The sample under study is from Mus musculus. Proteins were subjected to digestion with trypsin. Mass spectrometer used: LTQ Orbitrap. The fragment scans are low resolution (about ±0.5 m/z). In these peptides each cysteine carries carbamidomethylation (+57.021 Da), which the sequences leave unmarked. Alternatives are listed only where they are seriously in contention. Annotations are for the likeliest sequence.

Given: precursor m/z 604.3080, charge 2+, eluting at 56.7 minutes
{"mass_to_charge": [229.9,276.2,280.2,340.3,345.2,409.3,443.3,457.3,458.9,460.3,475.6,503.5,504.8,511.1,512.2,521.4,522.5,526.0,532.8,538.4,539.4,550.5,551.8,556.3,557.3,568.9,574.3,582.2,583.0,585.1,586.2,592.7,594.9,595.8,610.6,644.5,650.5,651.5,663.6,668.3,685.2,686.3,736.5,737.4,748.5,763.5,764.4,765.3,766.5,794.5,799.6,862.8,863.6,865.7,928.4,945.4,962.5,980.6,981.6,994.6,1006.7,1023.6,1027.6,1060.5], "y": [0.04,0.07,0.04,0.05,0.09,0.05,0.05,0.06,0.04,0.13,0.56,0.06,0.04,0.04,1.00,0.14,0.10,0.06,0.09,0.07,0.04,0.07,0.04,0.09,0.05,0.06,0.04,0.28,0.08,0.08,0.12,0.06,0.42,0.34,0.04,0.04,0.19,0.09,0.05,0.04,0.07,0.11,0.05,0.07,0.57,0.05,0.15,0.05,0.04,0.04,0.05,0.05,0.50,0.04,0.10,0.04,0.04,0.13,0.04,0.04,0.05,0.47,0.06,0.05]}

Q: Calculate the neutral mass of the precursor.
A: The value is 1206.601 Da, the product of (m/z − 1.00728) and 2.

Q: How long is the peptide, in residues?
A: A total of 10 residues.

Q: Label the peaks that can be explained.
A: 280.2 = y2; 345.2 = b3; 409.3 = y3; 460.3 = b4; 512.2 = y8^2; 521.4 = y4-NH3; 538.4 = y4; 594.9 = precursor-H2O^2; 748.5 = y6; 799.6 = b7; 863.6 = y7; 928.4 = b8; 1023.6 = y8; 1027.6 = b9

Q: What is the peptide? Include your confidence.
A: ALCDPLEEVR(+6.02)
Probability correct: 0.99
Not ruled out: none in contention